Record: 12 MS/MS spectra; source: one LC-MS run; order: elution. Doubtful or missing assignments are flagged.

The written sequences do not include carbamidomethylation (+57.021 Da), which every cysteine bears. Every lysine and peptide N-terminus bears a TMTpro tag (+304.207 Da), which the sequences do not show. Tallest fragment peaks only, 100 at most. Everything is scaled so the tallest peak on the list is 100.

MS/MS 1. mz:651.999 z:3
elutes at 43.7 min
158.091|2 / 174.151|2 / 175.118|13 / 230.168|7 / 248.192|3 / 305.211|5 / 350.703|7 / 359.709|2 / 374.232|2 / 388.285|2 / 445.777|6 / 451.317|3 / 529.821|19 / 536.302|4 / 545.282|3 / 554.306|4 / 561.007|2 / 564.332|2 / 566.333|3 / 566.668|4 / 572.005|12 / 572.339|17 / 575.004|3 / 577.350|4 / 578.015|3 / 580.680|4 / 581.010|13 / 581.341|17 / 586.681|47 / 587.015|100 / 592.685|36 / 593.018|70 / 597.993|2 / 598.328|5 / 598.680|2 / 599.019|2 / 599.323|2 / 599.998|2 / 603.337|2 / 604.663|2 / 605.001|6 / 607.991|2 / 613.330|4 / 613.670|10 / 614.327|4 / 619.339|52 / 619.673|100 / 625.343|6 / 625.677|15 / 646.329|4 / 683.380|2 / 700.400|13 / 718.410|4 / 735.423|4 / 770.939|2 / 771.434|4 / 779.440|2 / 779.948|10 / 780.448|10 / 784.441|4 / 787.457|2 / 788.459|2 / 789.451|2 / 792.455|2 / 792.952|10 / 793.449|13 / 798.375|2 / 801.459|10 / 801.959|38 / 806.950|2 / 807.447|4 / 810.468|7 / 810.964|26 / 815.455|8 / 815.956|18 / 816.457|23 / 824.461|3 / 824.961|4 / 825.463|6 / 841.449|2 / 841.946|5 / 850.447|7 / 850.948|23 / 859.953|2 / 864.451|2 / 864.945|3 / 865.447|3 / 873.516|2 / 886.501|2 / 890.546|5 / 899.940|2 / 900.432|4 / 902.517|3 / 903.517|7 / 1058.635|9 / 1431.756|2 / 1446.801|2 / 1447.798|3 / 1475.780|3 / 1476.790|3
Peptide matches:
  S[+79.9663]RTS[+79.9663]PAPWKR, leaning, 70%
  SRT[+79.9663]S[+79.9663]PAPWKR, doubtful, 10%
  S[+79.9663]RT[+79.9663]SPAPWKR, doubtful, 5%
Too few site-determining ions to place the modification firmly.
Annotation for the leading candidate:
y1-17: 158.091
y1: 175.118
whole tag: 305.211
y4^2: 445.777
y6^2: 529.821
y7-98^2: 564.332
precursor-98^3: 619.339
precursor-98^3 M+1: 619.673
precursor-17^3: 646.329
b4-98: 798.375
b9-98^2: 841.449
y4-17: 873.516
y4: 890.546
y6: 1058.635

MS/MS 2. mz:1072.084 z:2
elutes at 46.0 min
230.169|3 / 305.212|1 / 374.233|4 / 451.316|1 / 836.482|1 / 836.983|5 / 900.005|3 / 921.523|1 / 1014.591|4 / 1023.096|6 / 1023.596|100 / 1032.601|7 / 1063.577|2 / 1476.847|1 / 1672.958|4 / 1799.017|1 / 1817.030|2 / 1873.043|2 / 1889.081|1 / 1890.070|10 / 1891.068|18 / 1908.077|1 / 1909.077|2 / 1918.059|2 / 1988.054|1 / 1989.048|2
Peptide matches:
  S[+79.9663]PVSTRPLPSASQK, tentative, 60%
Annotation:
whole tag: 305.212
y1: 451.316
y13^2: 836.482
y6: 921.523
precursor-98^2: 1023.096
precursor-17^2: 1063.577

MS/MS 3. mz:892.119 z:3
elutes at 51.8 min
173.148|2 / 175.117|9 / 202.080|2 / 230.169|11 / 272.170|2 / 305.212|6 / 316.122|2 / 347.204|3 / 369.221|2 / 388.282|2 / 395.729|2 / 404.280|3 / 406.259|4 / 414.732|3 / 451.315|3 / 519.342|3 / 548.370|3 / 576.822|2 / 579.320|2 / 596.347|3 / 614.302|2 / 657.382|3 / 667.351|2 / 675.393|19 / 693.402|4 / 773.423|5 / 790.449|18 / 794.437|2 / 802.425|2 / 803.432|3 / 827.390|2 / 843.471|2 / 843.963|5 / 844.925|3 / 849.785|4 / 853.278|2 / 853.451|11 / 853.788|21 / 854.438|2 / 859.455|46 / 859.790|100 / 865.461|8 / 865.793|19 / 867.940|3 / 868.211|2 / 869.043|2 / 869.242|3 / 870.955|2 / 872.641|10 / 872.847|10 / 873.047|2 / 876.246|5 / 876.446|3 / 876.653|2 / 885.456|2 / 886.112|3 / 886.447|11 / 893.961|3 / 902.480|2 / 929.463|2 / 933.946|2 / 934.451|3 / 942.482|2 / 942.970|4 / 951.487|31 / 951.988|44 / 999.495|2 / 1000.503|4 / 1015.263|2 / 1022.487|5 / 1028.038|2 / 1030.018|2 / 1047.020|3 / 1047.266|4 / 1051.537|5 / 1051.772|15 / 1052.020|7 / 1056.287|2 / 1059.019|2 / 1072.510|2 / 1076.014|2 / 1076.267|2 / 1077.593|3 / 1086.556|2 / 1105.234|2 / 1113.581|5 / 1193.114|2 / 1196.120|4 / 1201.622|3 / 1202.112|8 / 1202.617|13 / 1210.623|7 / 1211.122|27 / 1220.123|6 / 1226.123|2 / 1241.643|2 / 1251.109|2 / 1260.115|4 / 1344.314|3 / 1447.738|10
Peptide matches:
  TLSS[+79.9663]PSNRPSGETSVPPPPAVGR, fairly confident, 85%
  TLS[+79.9663]SPSNRPSGETSVPPPPAVGR, doubtful, 15%
Too few site-determining ions to place the modification firmly.
Elemental formula: C105[13C]7H186N31[15N]2O40P | Calculated mass: 2673.3448 Da | Source protein: Ataxin-2-like protein (ATXN2L, Q8WWM7)
Annotation for the leading candidate:
y1: 175.117
whole tag: 305.212
y7^2: 347.204
y8^2: 395.729
b1: 406.259
b2: 519.342
y6-17: 579.320
y6: 596.347
b8^2: 614.302
b4-98: 675.393
y7: 693.402
y8-17: 773.423
y8: 790.449
y16^2: 802.425
precursor-18^3: 886.112
precursor-17^3: 886.447
b15-98^2: 893.961
b15-18^2: 933.946
b15-18^2 M+1: 934.451
b16-98^2: 942.482
y19-17^2: 942.970
y19^2: 951.487
y19^2 M+1: 951.988
y11: 1077.593
b22-98^2: 1201.622
y15: 1447.738

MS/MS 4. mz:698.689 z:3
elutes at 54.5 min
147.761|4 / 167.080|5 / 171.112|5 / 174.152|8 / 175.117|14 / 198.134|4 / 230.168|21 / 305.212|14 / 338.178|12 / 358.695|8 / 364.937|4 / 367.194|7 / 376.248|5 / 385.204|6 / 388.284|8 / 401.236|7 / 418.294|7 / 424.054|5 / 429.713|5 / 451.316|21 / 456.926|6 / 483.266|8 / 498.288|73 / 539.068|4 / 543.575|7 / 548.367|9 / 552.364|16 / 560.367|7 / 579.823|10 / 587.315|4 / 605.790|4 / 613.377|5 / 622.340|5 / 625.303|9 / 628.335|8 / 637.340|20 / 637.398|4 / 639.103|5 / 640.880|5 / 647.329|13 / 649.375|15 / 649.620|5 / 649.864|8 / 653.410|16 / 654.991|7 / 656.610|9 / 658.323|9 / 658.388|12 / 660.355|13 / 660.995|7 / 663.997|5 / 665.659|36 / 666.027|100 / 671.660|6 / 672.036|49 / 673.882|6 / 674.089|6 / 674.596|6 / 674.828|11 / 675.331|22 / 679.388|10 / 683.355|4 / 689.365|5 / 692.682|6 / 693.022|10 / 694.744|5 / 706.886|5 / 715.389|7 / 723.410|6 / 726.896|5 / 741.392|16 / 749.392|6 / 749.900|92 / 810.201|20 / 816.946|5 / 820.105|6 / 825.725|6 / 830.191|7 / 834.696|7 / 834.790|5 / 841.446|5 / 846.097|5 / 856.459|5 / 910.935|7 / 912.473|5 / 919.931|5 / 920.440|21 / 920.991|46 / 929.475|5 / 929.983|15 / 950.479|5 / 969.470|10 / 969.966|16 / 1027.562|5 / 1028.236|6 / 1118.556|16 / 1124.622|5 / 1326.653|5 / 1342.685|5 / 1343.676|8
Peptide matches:
  ALAQAGRGEDRS[+79.9663]PPTAL, fairly confident, 90%
Elemental formula: C79[13C]7H146N25[15N]2O31P | Calculated mass: 2093.0591 Da | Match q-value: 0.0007 | Source protein: MAP kinase-interacting serine/threonine-protein kinase 1 (MKNK1, Q9BUB5)
Annotation:
whole tag: 305.212
internal PPTA: 367.194
b1: 376.248
y4: 401.236
y5: 498.288
b3: 560.367
b9^2: 579.823
b10-18^2: 628.335
b10^2: 637.340
precursor-98^3: 666.027
precursor-18^3: 692.682
precursor-18^3 M+1: 693.022
b11^2: 715.389
y7-98: 723.410
b12-98^2: 749.900

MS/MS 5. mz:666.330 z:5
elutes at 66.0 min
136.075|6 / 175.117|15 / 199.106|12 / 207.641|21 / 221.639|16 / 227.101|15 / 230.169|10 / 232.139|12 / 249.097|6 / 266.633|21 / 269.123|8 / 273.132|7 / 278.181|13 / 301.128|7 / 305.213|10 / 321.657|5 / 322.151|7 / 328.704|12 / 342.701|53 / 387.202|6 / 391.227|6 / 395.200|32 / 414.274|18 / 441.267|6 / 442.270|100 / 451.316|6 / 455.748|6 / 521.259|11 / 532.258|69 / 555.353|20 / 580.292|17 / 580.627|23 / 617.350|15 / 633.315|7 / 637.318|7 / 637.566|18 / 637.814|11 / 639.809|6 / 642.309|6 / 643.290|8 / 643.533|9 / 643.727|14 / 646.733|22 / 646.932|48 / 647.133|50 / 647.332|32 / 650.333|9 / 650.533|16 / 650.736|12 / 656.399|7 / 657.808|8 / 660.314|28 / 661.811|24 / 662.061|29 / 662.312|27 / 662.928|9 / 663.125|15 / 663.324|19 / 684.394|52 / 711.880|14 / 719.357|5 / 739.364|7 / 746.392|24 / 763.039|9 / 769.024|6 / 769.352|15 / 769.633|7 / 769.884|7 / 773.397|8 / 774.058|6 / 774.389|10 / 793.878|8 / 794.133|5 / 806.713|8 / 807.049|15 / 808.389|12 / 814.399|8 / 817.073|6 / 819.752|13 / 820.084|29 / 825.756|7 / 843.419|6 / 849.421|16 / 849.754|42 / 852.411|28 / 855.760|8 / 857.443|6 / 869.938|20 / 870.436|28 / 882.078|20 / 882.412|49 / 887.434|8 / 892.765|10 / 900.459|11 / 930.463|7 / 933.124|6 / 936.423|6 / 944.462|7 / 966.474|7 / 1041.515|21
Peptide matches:
  HIEPELAGRDS[+79.9663]PIRAEMPGNLQHYGR, confident, 99%
Elemental formula: C134[13C]7H225N42[15N]2O45PS | Calculated mass: 3326.6304 Da | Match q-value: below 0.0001
Annotation:
immonium Y: 136.075
y1: 175.117
internal EP-28: 199.106
b1^2: 221.639
internal EP: 227.101
y2: 232.139
y4^2: 266.633
internal PGN: 269.123
internal HY-28: 273.132
b2^2: 278.181
internal HY: 301.128
whole tag: 305.213
y5-17^2: 322.151
b3^2: 342.701
y6^2: 387.202
b4^2: 391.227
y3: 395.200
a1: 414.274
b1: 442.270
b5^2: 455.748
y9^2: 521.259
y4: 532.258
b2: 555.353
y15^3: 580.292
y15^3 M+1: 580.627
y5-17: 643.290
precursor-98^5: 646.733
precursor-98^5 M+1: 646.932
precursor-98^5 M+2: 647.133
precursor-98^5 M+3: 647.332
a3: 656.399
y5: 660.314
precursor-17^5: 662.928
precursor-17^5 M+1: 663.125
precursor-17^5 M+2: 663.324
b3: 684.394
b10^2: 711.880
b16^3: 719.357
b11-98^2: 746.392
b17^3: 763.039
y20^3: 769.024
y20^3 M+1: 769.352
y6: 773.397
y21^3: 806.713
y21^3 M+1: 807.049
b19^3: 814.399
b20^3: 852.411
y15^2: 869.938
y15^2 M+1: 870.436
y23^3: 882.078
y23^3 M+1: 882.412
y7: 887.434
y8: 944.462
y9: 1041.515

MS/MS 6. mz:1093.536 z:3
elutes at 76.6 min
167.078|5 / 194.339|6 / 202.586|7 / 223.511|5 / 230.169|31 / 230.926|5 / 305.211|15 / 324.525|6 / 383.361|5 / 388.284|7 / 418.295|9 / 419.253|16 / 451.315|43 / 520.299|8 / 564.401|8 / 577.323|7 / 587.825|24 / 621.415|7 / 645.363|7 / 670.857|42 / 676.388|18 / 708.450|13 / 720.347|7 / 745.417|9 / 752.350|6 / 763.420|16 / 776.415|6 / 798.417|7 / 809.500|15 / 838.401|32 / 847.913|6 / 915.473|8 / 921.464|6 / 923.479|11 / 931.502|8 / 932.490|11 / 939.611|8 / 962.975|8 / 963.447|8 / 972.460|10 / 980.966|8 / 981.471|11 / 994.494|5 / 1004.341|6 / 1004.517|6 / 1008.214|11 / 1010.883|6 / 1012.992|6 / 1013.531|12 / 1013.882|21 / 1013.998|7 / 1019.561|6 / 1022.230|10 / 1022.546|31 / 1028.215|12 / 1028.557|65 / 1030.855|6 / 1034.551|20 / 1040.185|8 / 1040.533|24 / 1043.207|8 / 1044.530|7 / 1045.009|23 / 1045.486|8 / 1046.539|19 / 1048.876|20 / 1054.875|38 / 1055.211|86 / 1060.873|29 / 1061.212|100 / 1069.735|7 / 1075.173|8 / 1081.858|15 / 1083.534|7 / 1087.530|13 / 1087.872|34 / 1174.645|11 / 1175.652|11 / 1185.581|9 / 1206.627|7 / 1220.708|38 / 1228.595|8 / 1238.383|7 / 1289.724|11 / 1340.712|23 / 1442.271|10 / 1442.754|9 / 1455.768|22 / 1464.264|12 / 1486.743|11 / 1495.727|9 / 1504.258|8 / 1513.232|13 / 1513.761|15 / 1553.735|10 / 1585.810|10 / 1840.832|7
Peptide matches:
  NTGVSPASRPS[+79.9663]PGTPTS[+79.9663]PSNLTSGLK, fairly confident, 85%
  NTGVSPASRPS[+79.9663]PGT[+79.9663]PTSPSNLTSGLK, doubtful, 10%
Too few site-determining ions to place the modification firmly.
Elemental formula: C121[13C]14H228N34[15N]4O51P2 | Calculated mass: 3277.6242 Da | Source protein: Regulation of nuclear pre-mRNA domain-containing protein 2 (RPRD2, Q5VT52)
Annotation for the leading candidate:
whole tag: 305.211
b1: 419.253
y1: 451.315
b2: 520.299
y2: 564.401
b3: 577.323
b9^2: 587.825
y3: 621.415
y10-98^2: 645.363
b11-98^2: 670.857
b4: 676.388
y4: 708.450
b5-18: 745.417
b5: 763.420
b14-98^2: 798.417
y5: 809.500
b14-18^2: 838.401
b7: 931.502
b17-98^2: 980.966
b17-98^2 M+1: 981.471
precursor-98^3: 1060.873
precursor-98^3 M+1: 1061.212
precursor-18^3: 1087.530
precursor-17^3: 1087.872
b9: 1174.645
b9 M+1: 1175.652
y9: 1220.708
y10-98: 1289.724
b11-98: 1340.712
y12: 1585.810

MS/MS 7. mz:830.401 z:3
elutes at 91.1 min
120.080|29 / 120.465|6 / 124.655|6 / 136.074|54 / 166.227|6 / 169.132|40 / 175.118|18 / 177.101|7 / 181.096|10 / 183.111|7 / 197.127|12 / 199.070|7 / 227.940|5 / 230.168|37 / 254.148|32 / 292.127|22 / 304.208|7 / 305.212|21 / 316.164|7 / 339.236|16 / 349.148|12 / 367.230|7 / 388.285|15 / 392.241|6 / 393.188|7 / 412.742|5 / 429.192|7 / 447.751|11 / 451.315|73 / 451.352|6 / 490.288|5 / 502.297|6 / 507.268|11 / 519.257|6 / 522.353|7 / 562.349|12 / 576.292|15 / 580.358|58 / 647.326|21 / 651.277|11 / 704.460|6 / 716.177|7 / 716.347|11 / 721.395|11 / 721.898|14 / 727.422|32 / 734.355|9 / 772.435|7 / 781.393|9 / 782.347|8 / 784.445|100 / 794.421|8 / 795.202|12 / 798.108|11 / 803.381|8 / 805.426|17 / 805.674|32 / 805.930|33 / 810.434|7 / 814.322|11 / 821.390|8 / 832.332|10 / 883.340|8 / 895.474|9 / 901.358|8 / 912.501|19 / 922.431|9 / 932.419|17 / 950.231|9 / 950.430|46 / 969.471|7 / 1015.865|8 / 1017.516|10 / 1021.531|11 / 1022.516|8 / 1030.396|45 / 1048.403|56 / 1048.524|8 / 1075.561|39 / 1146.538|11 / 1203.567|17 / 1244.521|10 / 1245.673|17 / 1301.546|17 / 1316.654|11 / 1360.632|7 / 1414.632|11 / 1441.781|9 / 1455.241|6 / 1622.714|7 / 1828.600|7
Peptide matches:
  SDS[+79.9663]ASSEPVGIYQGFEK, confident, 98%
Elemental formula: C94[13C]14H168N21[15N]4O39P | Calculated mass: 2488.2020 Da | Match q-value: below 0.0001 | Source protein: Protein kinase C delta type (PRKCD, Q05655)
Annotation:
immonium F: 120.080
immonium Y: 136.074
internal PV-28: 169.132
internal PV: 197.127
internal PVG: 254.148
internal YQ: 292.127
whole tag: 305.212
internal YQG: 349.148
internal PVGI: 367.230
b1: 392.241
y5-18^2: 447.751
y1: 451.315
b2: 507.268
y2-18: 562.349
b3-98: 576.292
y2: 580.358
b4-98: 647.326
y10^2: 721.395
y10^2 M+1: 721.898
y3: 727.422
b5-98: 734.355
y4: 784.445
b5-18: 814.322
b6-98: 821.390
b5: 832.332
y5-17: 895.474
b6-18: 901.358
y5: 912.501
b7-98: 950.430
b7-18: 1030.396
b7: 1048.403
y6: 1075.561
b9-98: 1146.538
b10-98: 1203.567
b9: 1244.521
y8: 1245.673
b10: 1301.546
b11-98: 1316.654
b11: 1414.632
y10: 1441.781

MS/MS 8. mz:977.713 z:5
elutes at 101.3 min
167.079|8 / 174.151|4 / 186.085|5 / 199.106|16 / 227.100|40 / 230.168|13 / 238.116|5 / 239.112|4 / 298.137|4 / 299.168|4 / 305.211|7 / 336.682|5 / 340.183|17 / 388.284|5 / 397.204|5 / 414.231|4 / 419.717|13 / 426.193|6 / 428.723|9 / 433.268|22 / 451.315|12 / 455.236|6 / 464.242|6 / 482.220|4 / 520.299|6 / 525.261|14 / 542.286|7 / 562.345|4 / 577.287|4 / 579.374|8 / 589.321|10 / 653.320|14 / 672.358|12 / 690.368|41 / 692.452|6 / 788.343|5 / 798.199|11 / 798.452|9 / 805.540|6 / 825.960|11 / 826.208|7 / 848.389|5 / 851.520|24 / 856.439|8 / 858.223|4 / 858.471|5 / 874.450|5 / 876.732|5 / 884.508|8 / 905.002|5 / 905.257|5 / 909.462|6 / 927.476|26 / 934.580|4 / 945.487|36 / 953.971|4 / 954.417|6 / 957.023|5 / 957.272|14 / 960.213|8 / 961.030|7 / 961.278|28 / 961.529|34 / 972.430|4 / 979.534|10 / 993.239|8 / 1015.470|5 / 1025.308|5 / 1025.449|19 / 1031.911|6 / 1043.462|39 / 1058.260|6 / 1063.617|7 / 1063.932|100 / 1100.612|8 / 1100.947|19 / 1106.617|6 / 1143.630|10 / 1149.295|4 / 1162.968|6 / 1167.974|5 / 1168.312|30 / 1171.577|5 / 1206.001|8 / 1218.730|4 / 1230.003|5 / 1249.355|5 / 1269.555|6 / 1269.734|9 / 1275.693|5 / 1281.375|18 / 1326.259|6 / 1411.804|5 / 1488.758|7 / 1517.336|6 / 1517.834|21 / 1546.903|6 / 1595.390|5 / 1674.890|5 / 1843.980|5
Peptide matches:
  QSS[+79.9663]TPSAPELGQQPDVNISEWKDKPTHEILQK, leaning, 70%
  QSST[+79.9663]PSAPELGQQPDVNISEWKDKPTHEILQK, doubtful, 25%
Too few site-determining ions to place the modification firmly.
Source protein: Phosphorylase b kinase regulatory subunit beta (PHKB, Q93100)
Annotation for the leading candidate:
internal GQ: 186.085
internal TP: 199.106
internal PE: 227.100
internal TH: 239.112
internal APE: 298.137
internal LGQ: 299.168
whole tag: 305.211
internal PEL: 340.183
internal PELG: 397.204
internal VNIS: 414.231
internal PDVN: 426.193
b1: 433.268
y1: 451.315
internal PSAPE: 482.220
b2: 520.299
internal PELGQ: 525.261
y2-17: 562.345
y2: 579.374
b3-98: 589.321
internal PELGQQ: 653.320
b4-98: 690.368
y3: 692.452
b4: 788.343
y4: 805.540
y9^2: 851.520
b6-98: 874.450
y14^3: 884.508
y5: 934.580
b7-98: 945.487
b6-18: 954.417
y16^3: 960.213
b6: 972.430
y17^3: 993.239
a7: 1015.470
b7-18: 1025.449
b7: 1043.462
y19^3: 1063.932
y20^3: 1106.617
y21^3: 1149.295
y22^3: 1168.312
b9-98: 1171.577
y23^3: 1206.001
b9: 1269.555
y8: 1269.734
y25^3: 1281.375
y14^2: 1326.259
y19^2: 1595.390

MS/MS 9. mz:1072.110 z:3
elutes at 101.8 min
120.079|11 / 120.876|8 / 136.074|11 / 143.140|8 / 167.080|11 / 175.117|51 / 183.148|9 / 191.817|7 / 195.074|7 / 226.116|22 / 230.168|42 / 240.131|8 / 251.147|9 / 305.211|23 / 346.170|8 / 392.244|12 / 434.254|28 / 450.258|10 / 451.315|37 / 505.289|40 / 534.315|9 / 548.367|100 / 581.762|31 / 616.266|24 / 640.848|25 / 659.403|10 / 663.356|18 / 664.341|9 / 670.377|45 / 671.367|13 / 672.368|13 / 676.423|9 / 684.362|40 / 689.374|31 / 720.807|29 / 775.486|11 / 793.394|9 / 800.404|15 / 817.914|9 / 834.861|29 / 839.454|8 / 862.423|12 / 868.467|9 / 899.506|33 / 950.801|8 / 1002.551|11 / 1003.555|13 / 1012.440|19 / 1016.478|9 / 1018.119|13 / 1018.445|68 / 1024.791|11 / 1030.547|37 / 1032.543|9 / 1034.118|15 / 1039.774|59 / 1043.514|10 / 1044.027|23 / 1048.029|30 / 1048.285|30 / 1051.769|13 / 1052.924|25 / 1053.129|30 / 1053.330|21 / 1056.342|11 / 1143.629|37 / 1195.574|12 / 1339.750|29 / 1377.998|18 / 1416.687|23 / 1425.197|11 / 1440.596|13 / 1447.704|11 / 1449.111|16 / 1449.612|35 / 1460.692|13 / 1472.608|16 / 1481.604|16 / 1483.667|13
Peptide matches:
  SAAEM[+15.9949]Y[+79.9663]GSSFDLDYDFQRDYYDR, tentative, 60%
  SAAEM[+15.9949]YGS[+79.9663]SFDLDYDFQRDYYDR, doubtful, 20%
  SAAEM[+15.9949]YGSS[+79.9663]FDLDYDFQRDYYDR, doubtful, 10%
Too few site-determining ions to place the modification firmly.
Annotation for the leading candidate:
immonium F: 120.079
immonium Y: 136.074
y1: 175.117
whole tag: 305.211
b1: 392.244
b3: 534.315
y8^2: 581.762
y4: 616.266
b4: 663.356
y10^2: 720.807
y12^2: 834.861
y10: 1440.596

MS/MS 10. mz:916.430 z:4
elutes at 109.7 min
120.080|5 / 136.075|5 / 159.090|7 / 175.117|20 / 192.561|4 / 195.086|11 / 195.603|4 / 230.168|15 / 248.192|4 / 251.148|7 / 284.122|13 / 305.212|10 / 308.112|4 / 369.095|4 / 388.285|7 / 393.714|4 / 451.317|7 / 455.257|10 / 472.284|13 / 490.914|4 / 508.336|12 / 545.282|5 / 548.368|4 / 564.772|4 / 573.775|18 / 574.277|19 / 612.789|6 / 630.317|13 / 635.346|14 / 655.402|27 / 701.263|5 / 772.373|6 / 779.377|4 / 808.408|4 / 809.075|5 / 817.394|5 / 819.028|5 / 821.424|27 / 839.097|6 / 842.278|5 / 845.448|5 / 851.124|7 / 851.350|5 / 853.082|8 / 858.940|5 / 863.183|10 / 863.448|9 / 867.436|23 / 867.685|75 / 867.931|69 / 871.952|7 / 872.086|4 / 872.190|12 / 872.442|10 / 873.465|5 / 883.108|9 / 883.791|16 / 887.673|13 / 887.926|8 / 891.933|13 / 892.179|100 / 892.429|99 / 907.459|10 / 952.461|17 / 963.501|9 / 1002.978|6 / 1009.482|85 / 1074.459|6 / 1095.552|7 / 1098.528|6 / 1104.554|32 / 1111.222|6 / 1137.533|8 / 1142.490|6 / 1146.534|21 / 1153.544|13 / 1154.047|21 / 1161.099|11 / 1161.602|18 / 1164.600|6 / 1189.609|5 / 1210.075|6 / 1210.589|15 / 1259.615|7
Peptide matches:
  S[+79.9663]GS[+79.9663]TESLNPRPQTTISPADLHGMWYPTVR, doubtful, 20%
  SGS[+79.9663]TES[+79.9663]LNPRPQTTISPADLHGMWYPTVR, doubtful, 15%
  S[+79.9663]GSTES[+79.9663]LNPRPQTTISPADLHGMWYPTVR, doubtful, 10%
  SGS[+79.9663]T[+79.9663]ESLNPRPQTTISPADLHGMWYPTVR, doubtful, 10%
Too few site-determining ions to place the modification firmly.
Annotation for the leading candidate:
immonium Y: 136.075
immonium W: 159.090
y1: 175.117
internal PAD: 284.122
whole tag: 305.212
y4-17: 455.257
y4: 472.284
y9-18^2: 564.772
y9^2: 573.775
y9^2 M+1: 574.277
y10^2: 630.317
y5: 635.346
y21^3: 808.408
y6: 821.424
b12-17^2: 851.350
precursor-98^4: 891.933
y7: 952.461
y8: 1009.482
b8-98: 1142.490
y9: 1146.534
b19-98^2: 1153.544
b19-98^2 M+1: 1154.047
b20-98^2: 1210.075
y10: 1259.615

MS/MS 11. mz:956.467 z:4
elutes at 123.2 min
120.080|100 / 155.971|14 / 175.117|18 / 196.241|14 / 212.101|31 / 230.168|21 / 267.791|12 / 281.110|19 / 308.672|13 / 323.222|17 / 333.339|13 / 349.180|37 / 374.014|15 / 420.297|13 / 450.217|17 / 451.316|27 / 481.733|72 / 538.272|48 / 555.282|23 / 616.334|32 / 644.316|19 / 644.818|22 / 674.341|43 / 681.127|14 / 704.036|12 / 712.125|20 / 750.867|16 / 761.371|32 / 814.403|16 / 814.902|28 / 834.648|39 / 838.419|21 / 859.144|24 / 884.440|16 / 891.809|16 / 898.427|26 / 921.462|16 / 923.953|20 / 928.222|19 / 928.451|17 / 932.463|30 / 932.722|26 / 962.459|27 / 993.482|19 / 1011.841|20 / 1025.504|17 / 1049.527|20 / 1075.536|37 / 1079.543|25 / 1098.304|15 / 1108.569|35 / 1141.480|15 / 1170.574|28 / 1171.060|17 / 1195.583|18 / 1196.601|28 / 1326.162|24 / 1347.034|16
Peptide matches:
  SSHYGGS[+79.9663]LPNVNQIGSGLAEFQSPLHSPLDSSR, fairly confident, 85%
Elemental formula: C156[13C]7H254N45[15N]2O57P | Calculated mass: 3821.8335 Da | Source protein: CREB-regulated transcription coactivator 2 (CRTC2, Q53ET0)
Annotation:
immonium F: 120.080
y1: 175.117
internal PN: 212.101
b3^2: 308.672
y3: 349.180
b7-98^2: 481.733
b8-98^2: 538.272
b3: 616.334
y6: 674.341
y7: 761.371
b13-98^2: 814.403
b13-98^2 M+1: 814.902
y8: 898.427
b7-98: 962.459
y20^2: 1049.527
b8-98: 1075.536
y10: 1108.569
y22^2: 1170.574
y11: 1195.583

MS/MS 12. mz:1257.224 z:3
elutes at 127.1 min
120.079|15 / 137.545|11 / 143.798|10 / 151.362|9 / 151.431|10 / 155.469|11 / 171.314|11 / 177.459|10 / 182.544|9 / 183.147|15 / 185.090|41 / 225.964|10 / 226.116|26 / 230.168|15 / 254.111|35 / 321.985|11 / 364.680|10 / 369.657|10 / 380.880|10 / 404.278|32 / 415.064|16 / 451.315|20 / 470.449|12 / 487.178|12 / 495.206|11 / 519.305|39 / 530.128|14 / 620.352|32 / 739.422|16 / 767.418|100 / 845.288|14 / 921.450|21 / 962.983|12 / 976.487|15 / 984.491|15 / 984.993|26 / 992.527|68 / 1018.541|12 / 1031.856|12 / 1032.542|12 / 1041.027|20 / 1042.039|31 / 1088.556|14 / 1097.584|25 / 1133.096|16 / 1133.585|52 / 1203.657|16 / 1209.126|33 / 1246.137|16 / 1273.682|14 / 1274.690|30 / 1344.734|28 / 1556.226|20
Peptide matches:
  VDTFPQPLAAPQCHTLLAPEMEDNEMSCS[+79.9663]P, fairly confident, 85%
  VDTFPQPLAAPQCHTLLAPEMEDNEMS[+79.9663]CSP, doubtful, 5%
Too few site-determining ions to place the modification firmly.
Elemental formula: C151[13C]7H247N38[15N]2O56PS4 | Calculated mass: 3768.6506 Da | Source protein: tRNA (cytidine(32)/guanosine(34)-2'-O)-methyltransferase (FTSJ1, Q9UET6)
Annotation for the leading candidate:
immonium F: 120.079
y2-98: 185.090
internal PQ: 226.116
b1: 404.278
internal SCS[+79.9663]: 415.064
internal PEME: 487.178
b2: 519.305
y4: 530.128
b3: 620.352
a4: 739.422
b4: 767.418
b15^2: 984.491
b15^2 M+1: 984.993
b6: 992.527
b16^2: 1041.027
b17^2: 1097.584
b18^2: 1133.096
b20^2: 1246.137
b10: 1344.734

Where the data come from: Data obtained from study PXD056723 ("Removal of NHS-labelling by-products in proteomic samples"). Species listed for the study: Homo sapiens and Bos taurus. Tryptic digests labelled with TMTpro, quenched/treated with Tris, hydroxylamine or methylamine (or methanol, ammonium hydroxide for protein mix, 3 h); channels pooled and phosphopeptides enriched with magnetic Zr IMAC beads; LC-MS/MS on Orbitrap Ascend. Protease for the digest: trypsin. The measurements used Orbitrap Ascend as the mass spectrometer and HCD for fragmentation.